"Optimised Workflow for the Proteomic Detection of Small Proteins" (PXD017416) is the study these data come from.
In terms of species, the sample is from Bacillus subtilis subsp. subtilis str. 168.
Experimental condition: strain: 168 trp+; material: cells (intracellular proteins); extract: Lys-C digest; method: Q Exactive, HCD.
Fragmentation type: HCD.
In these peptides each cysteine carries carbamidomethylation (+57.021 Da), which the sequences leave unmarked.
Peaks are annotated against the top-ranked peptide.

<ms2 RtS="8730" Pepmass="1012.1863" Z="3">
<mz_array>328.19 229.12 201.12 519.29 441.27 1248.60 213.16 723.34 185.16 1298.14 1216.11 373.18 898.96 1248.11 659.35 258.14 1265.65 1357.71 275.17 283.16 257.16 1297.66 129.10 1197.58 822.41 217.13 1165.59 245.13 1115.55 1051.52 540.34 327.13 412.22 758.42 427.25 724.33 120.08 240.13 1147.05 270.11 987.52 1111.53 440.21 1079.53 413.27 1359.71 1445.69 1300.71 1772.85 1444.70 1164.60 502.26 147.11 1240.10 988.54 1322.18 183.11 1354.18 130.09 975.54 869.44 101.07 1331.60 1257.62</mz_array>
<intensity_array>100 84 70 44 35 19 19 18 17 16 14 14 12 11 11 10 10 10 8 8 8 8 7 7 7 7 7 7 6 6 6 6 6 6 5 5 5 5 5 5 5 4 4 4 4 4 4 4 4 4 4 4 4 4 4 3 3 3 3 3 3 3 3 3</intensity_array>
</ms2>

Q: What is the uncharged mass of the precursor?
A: It comes to 3033.537 Da, via (m/z − 1.00728) × 3.

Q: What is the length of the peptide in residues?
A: Peptide length = 27 residues.

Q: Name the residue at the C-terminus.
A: K, lysine.

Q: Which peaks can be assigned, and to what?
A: b3 (328.19), b2 (229.12), a2 (201.12), y4 (519.29), b4 (441.27), y22 2+ M+1 (1248.60), internal IV (213.16), y6 (723.34), internal IV-CO (185.16), b24-H2O 2+ (1298.14), y22-CH4SO 2+ (1216.11), internal PFQ (373.18), y22 2+ (1248.11), y6-CH4SO (659.35), y2-NH3 (258.14), y2 (275.17), y2-H2O (257.16), y1-H2O (129.10), y21 2+ (1197.58), y7 (822.41), internal PF-CO (217.13), internal PF (245.13), y9 (1051.52), b5 (540.34), y7-CH4SO (758.42), immonium F (120.08), y20 2+ (1147.05), y9-CH4SO (987.52), y19 2+ (1111.53), y19-CH4SO 2+ (1079.53), a4 (413.27), b26 2+ (1444.70), y10 (1164.60), y4-NH3 (502.26), y1 (147.11), y24-CH4SO 2+ (1322.18), y24 2+ (1354.18), y1-NH3 (130.09), immonium Q (101.07)

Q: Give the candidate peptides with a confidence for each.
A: DIVIVTTANTDEEARELLTQVGM[+15.9949]PFQK
How sure: 99%

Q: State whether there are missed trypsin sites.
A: The enzyme failed to cut after R15, giving a count of 1.

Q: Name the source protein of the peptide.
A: Large ribosomal subunit protein uL5 (rplE, P12877), residues 153 to 179.

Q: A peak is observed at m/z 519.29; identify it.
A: The signal at m/z 519.29 is annotated y4: the last 4 residues (PFQK), charge 1+.